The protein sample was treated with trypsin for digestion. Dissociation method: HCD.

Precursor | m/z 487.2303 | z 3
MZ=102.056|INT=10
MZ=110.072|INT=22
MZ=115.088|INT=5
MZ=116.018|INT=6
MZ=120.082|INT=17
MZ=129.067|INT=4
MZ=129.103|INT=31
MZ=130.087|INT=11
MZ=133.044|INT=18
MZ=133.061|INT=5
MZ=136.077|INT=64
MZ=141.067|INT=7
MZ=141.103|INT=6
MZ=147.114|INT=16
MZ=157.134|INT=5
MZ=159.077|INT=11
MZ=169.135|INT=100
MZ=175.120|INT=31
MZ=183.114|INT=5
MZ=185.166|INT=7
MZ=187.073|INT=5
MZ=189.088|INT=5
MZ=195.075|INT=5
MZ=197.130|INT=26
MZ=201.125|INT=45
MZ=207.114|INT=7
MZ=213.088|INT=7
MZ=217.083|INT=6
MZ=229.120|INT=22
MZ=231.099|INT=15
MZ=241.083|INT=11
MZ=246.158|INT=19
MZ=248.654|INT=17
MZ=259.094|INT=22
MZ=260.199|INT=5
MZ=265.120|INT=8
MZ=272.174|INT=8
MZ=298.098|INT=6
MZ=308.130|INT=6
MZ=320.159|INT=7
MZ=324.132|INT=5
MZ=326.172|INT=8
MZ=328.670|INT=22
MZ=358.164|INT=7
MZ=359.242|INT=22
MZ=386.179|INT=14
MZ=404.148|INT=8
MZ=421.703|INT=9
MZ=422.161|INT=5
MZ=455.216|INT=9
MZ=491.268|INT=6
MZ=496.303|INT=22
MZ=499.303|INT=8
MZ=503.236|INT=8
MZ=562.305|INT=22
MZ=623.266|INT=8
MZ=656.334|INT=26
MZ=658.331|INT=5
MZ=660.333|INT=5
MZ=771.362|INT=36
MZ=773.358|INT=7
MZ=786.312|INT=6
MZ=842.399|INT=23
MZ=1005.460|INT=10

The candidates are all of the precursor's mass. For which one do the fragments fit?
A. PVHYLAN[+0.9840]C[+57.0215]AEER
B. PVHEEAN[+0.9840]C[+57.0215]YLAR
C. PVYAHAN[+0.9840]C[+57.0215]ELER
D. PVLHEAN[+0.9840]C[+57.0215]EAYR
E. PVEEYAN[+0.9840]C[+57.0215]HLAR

Result: E, PVEEYAN[+0.9840]C[+57.0215]HLAR. Matched fragment ions of the b and y series: 2 for A, 4 for B, 2 for C, 2 for D and 15 for E.

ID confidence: 0.99
Labelled peaks:
* 169.135 = a2
* 136.077 = Imm-Y
* 201.125 = internal VE-CO
* 771.362 = y6
* 175.120 = y1
* 197.130 = b2
* 656.334 = y5
* 842.399 = y7
* 229.120 = internal VE
* 359.242 = y3
* 328.670 = y5 2+
* 110.072 = Imm-H
* 496.303 = y4
* 259.094 = internal EE
* 246.158 = y2
* 133.044 = Imm-C(cam)
* 248.654 = y4 2+
* 231.099 = internal EE-CO
* 159.077 = internal AN[+0.9840]-CO
* 241.083 = internal EE-H2O
* 102.056 = Imm-E
* 1005.460 = y8
* 421.703 = y7 2+
* 455.216 = b4
* 404.148 = internal EEY-H2O
* 503.236 = y8 2+
* 326.172 = b3
* 320.159 = y5-NH3 2+
* 358.164 = internal VEE
* 298.098 = internal C[+57.0215]H
* 187.073 = internal AN[+0.9840]
* 422.161 = internal EEY